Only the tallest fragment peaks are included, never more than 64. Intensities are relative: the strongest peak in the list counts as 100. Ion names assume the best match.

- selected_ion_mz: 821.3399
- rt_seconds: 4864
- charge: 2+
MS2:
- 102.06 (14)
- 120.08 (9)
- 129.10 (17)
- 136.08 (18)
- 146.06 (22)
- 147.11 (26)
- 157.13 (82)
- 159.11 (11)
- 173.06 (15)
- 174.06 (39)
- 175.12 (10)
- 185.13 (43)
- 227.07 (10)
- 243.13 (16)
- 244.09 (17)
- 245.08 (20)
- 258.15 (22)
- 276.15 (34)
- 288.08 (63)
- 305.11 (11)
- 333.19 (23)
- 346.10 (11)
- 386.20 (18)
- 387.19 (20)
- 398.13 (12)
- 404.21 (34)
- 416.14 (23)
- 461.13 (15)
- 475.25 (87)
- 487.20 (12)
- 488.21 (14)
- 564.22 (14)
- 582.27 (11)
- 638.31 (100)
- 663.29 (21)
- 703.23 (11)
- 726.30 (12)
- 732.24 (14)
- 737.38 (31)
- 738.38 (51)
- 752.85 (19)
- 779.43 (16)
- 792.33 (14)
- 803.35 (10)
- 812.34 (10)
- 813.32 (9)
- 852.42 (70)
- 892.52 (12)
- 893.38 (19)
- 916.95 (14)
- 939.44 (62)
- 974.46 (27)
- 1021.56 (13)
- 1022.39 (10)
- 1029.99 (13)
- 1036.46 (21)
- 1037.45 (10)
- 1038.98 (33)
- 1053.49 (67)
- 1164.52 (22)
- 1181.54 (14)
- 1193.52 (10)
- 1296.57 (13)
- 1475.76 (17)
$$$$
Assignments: {"E immonium": 102.06, "y1-H2O": 129.10, "Y immonium": 136.08, "y1": 147.11, "internal-GD": 173.06, "internal-DQ": 244.09, "y2-H2O": 258.15, "y2": 276.15, "y3-H2O": 386.20, "y3-NH3": 387.19, "y3": 404.21, "y4": 475.25, "y10-H2O^2": 582.27, "y5": 638.31, "y6": 737.38, "prec-H2O^2": 812.34, "y7": 852.42, "y8": 939.44, "y9-NH3": 1036.46, "y9": 1053.49, "y10-NH3": 1164.52, "y10": 1181.54, "y11": 1296.57}
Rank 1: (+43.01)-MNGDQNSDVYAQEK
Est. probability: 0.90
Modifications: carbamylation on the N-terminus; Molecular formula: C65H100N20O28S; Theoretical neutral mass: 1640.6737 Da; Cleavages seen: 11 of 13

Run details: Taxonomy: Homo sapiens. Digestion of the proteins employed trypsin. Fragmentation was carried out by HCD.